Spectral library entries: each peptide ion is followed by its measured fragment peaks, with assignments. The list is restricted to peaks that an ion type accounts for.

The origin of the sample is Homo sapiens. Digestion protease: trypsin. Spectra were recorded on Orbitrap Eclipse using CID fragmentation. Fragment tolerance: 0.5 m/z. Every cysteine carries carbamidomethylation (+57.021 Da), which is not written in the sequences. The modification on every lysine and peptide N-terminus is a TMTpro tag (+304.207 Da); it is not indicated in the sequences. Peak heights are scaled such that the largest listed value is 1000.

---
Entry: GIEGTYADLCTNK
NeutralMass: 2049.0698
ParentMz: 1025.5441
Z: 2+
mz: [451.4, 475.3, 565.4, 604.4, 605.4, 666.4, 762.5, 826.4, 925.5, 939.6, 940.6, 996.6, 1054.6, 1055.6, 1111.6, 1112.6, 1125.6, 1126.7, 1224.6, 1225.6, 1288.7, 1289.6, 1384.7, 1446.7, 1575.7]
h: [176, 205, 205, 415, 145, 249, 289, 473, 307, 992, 548, 251, 344, 167, 1000, 548, 354, 183, 270, 224, 259, 236, 145, 339, 157]
ion: ["y1+", "b2+", "y2+", "b3+", "b3+ 13C", "y3+", "b5+", "y4+", "b6+", "y5+", "y5+ 13C", "b7+", "y6+", "y6+ 13C", "b8+", "b8+ 13C", "y7+", "y7+ 13C", "b9+", "b9+ 13C", "y8+", "y8+ 13C", "b10+", "y10+", "y11+"]
Chance of being right: 99%

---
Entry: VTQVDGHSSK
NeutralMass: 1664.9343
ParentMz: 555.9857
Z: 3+
mz: [381.8, 401.4, 404.3, 410.3, 451.3, 467.8, 538.3, 539.3, 550.0, 565.0, 625.4, 626.3, 633.4, 732.5, 847.5, 848.5, 904.5, 905.5]
h: [144, 339, 64, 341, 248, 87, 651, 122, 1000, 217, 822, 159, 119, 112, 648, 162, 290, 86]
ion: ["y4++", "y5-H2O++", "b1+", "y5++", "y1+", "y6++", "y2+", "y2+ 13C", "precursor-H2O+++", "b8++", "y3+", "y3+ 13C", "b3+", "b4+", "b5+", "b5+ 13C", "b6+", "b6+ 13C"]
Chance of being right: 99%